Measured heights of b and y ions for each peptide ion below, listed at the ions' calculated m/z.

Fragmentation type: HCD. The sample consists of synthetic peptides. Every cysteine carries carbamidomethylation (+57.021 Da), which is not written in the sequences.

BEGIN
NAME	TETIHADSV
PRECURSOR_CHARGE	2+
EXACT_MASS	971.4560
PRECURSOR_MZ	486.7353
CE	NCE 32
mass:118.086 abundance:51 id:y1+
mass:205.118 abundance:43 id:y2+
mass:231.098 abundance:90 id:b2+
mass:332.145 abundance:13 id:b3+
mass:445.229 abundance:4 id:b4+
mass:528.241 abundance:100 id:y5+
mass:582.288 abundance:12 id:b5+
mass:641.325 abundance:14 id:y6+
mass:653.325 abundance:6 id:b6+
mass:742.373 abundance:83 id:y7+
mass:768.352 abundance:19 id:b7+
mass:855.384 abundance:12 id:b8+
mass:871.416 abundance:18 id:y8+
END

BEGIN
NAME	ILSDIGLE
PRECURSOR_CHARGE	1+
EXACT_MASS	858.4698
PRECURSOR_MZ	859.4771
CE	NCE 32
mass:148.060 abundance:11 id:y1+
mass:227.175 abundance:51 id:b2+
mass:261.145 abundance:13 id:y2+
mass:314.207 abundance:11 id:b3+
mass:318.166 abundance:12 id:y3+
mass:429.234 abundance:100 id:b4+
mass:431.250 abundance:10 id:y4+
mass:542.318 abundance:10 id:b5+
mass:599.340 abundance:29 id:b6+
mass:712.424 abundance:3 id:b7+
END

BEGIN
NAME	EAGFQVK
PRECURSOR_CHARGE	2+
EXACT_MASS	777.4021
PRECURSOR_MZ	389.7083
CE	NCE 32
mass:147.113 abundance:60 id:y1+
mass:201.087 abundance:5 id:b2+
mass:246.181 abundance:59 id:y2+
mass:261.158 abundance:11 id:y4++
mass:289.668 abundance:3 id:y5++
mass:325.187 abundance:1 id:y6++
mass:374.240 abundance:38 id:y3+
mass:521.308 abundance:27 id:y4+
mass:578.330 abundance:100 id:y5+
mass:649.367 abundance:12 id:y6+
END

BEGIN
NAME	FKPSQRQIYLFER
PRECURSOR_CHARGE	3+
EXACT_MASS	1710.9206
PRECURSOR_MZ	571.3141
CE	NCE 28
mass:175.119 abundance:1 id:y1+
mass:276.171 abundance:8 id:b2+
mass:562.814 abundance:1 id:y8++
mass:670.359 abundance:2 id:y10++
mass:718.886 abundance:100 id:y11++
END

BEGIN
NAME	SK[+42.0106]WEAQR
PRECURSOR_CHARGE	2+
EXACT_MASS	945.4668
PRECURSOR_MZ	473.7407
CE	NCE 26
mass:175.119 abundance:4 id:y1+
mass:258.145 abundance:40 id:b2+
mass:303.178 abundance:2 id:y2+
mass:345.172 abundance:2 id:y5++
mass:374.215 abundance:12 id:y3+
mass:430.225 abundance:8 id:y6++
mass:444.224 abundance:7 id:b3+
mass:503.257 abundance:24 id:y4+
mass:573.267 abundance:2 id:b4+
mass:689.337 abundance:100 id:y5+
END

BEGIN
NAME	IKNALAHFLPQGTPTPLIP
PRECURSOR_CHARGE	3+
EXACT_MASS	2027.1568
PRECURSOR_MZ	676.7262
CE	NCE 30
mass:116.071 abundance:100 id:y1+
mass:229.155 abundance:10 id:y2+
mass:242.186 abundance:3 id:b2+
mass:448.261 abundance:3 id:b8++
mass:504.803 abundance:2 id:b9++
mass:611.388 abundance:4 id:b6+
mass:617.359 abundance:2 id:b11++
mass:645.870 abundance:3 id:b12++
mass:696.393 abundance:32 id:b13++
mass:744.920 abundance:4 id:b14++
mass:795.444 abundance:41 id:b15++
mass:843.970 abundance:10 id:b16++
mass:895.515 abundance:5 id:b8+
mass:900.512 abundance:48 id:b17++
mass:957.054 abundance:12 id:b18++
mass:958.044 abundance:8 id:y18++
mass:1008.599 abundance:22 id:b9+
mass:1233.710 abundance:3 id:b11+
mass:1290.732 abundance:2 id:b12+
mass:1391.779 abundance:11 id:b13+
mass:1589.880 abundance:3 id:b15+
END

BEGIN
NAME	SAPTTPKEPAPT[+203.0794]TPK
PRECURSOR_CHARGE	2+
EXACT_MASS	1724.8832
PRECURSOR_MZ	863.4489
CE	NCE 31
mass:244.166 abundance:100 id:y2+
mass:345.213 abundance:17 id:y3+
mass:458.225 abundance:12 id:b5+
mass:683.372 abundance:91 id:b7+
mass:784.414 abundance:19 id:y13++
mass:914.483 abundance:9 id:y7+
mass:980.505 abundance:29 id:b10+
mass:1268.673 abundance:37 id:y10+
END

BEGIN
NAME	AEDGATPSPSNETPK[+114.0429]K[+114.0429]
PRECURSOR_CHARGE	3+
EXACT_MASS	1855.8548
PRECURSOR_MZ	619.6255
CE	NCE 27
mass:201.087 abundance:35 id:b2+
mass:261.156 abundance:19 id:y1+
mass:300.677 abundance:6 id:y3++
mass:316.114 abundance:10 id:b3+
mass:351.201 abundance:5 id:y4++
mass:373.135 abundance:6 id:b4+
mass:444.173 abundance:13 id:b5+
mass:472.743 abundance:2 id:y6++
mass:503.294 abundance:6 id:y2+
mass:545.220 abundance:19 id:b6+
mass:564.786 abundance:30 id:y8++
mass:600.346 abundance:100 id:y3+
mass:608.302 abundance:5 id:y9++
mass:642.273 abundance:1 id:b7+
mass:656.828 abundance:54 id:y10++
mass:701.394 abundance:23 id:y4+
mass:707.352 abundance:32 id:y11++
mass:729.305 abundance:8 id:b8+
mass:742.871 abundance:2 id:y12++
mass:771.381 abundance:4 id:y13++
mass:828.895 abundance:16 id:y14++
mass:830.437 abundance:5 id:y5+
mass:913.390 abundance:2 id:b10+
mass:944.480 abundance:7 id:y6+
mass:1027.433 abundance:2 id:b11+
mass:1031.512 abundance:4 id:y7+
mass:1128.564 abundance:11 id:y8+
mass:1156.475 abundance:4 id:b12+
mass:1215.596 abundance:2 id:y9+
mass:1312.649 abundance:10 id:y10+
END

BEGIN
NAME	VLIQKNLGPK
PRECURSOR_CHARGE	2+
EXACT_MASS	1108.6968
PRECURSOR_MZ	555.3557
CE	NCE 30
mass:147.113 abundance:12 id:y1+
mass:213.160 abundance:60 id:b2+
mass:244.166 abundance:10 id:y2+
mass:301.187 abundance:23 id:y3+
mass:326.244 abundance:5 id:b3+
mass:392.737 abundance:4 id:y7++
mass:414.271 abundance:16 id:y4+
mass:449.279 abundance:44 id:y8++
mass:454.302 abundance:1 id:b4+
mass:505.821 abundance:17 id:y9++
mass:656.409 abundance:31 id:y6+
mass:696.440 abundance:3 id:b6+
mass:784.468 abundance:60 id:y7+
mass:809.524 abundance:3 id:b7+
mass:866.546 abundance:4 id:b8+
mass:897.552 abundance:100 id:y8+
mass:1010.636 abundance:13 id:y9+
END

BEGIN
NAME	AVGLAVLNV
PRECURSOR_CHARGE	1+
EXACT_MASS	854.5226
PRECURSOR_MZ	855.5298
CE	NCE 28
mass:171.113 abundance:7 id:b2+
mass:228.134 abundance:16 id:b3+
mass:232.129 abundance:17 id:y2+
mass:341.218 abundance:44 id:b4+
mass:345.213 abundance:11 id:y3+
mass:412.255 abundance:100 id:b5+
mass:444.282 abundance:8 id:y4+
mass:511.324 abundance:86 id:b6+
mass:515.319 abundance:6 id:y5+
mass:624.408 abundance:27 id:b7+
mass:628.403 abundance:1 id:y6+
mass:685.424 abundance:3 id:y7+
mass:738.451 abundance:8 id:b8+
END

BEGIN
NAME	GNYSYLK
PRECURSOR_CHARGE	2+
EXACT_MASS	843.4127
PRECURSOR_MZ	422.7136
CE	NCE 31
mass:147.113 abundance:100 id:y1+
mass:172.072 abundance:55 id:b2+
mass:260.197 abundance:77 id:y2+
mass:335.135 abundance:3 id:b3+
mass:337.181 abundance:3 id:y5++
mass:423.260 abundance:60 id:y3+
mass:510.292 abundance:74 id:y4+
mass:673.356 abundance:46 id:y5+
END